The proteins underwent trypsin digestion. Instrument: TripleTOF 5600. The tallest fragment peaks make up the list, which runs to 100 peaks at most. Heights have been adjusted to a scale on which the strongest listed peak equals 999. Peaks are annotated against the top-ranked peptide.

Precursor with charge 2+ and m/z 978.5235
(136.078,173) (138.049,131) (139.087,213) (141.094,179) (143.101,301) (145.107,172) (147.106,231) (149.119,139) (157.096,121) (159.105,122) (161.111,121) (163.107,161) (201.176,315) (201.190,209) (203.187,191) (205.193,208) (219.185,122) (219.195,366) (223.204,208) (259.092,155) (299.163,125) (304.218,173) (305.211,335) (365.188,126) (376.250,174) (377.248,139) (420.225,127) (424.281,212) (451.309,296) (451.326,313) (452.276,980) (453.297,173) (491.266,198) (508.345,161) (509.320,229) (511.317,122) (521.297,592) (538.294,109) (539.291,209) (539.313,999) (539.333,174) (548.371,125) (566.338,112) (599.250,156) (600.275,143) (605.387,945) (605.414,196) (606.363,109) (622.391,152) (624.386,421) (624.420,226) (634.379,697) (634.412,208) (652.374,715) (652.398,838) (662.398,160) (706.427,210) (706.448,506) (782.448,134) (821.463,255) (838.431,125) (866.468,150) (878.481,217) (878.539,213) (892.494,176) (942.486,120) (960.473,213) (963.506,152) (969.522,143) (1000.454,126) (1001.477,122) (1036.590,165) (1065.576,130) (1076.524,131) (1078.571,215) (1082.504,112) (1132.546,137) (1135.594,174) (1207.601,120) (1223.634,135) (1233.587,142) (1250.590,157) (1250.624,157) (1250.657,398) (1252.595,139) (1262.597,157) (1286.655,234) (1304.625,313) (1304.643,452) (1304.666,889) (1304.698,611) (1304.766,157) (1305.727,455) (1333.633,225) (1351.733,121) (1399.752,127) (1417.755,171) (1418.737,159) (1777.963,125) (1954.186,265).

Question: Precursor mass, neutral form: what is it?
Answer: M = (m/z − 1.00728) × 2 = 1955.032 Da.

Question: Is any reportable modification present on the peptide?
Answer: Yes, it is modified: an iTRAQ 8-plex tag on the N-terminus, deamidation on N8 and an iTRAQ 8-plex tag on K12.

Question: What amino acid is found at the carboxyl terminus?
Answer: Lysine (K).

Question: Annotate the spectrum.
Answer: 451.33 [y1 +K(itraq8)]; 508.35 [y2 +G]; 605.39 [y3 +P]; 706.45 [y4 +T]; 821.46 [y5 +N(deam)]; 892.49 [y6 +A]; 1078.57 [y7 +W]; 1207.60 [y8 +E]; 1304.67 [y9 +P]; 1417.76 [y10 +I]; 452.28 [b1 +(itraq8)-F]; 539.31 [b2 +S]; 652.40 [b3 +I]; 878.48 [b5 +PE]; 1135.59 [b7 +WA]; 1250.62 [b8 +N(deam)]; 1286.66 [y9-H2O]; 1399.75 [y10-H2O]; 521.30 [b2-H2O]; 634.38 [b3-H2O]; 1233.59 [b8-NH3]; 424.28 [a1]; 511.32 [a2]; 624.39 [a3]; 969.52 [parent-H2O^2+]; 305.21 [intact tag]

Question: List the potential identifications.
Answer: (itraq8)-FSIPEWAN(deam)TPGK(itraq8)
Chance of being right: 99%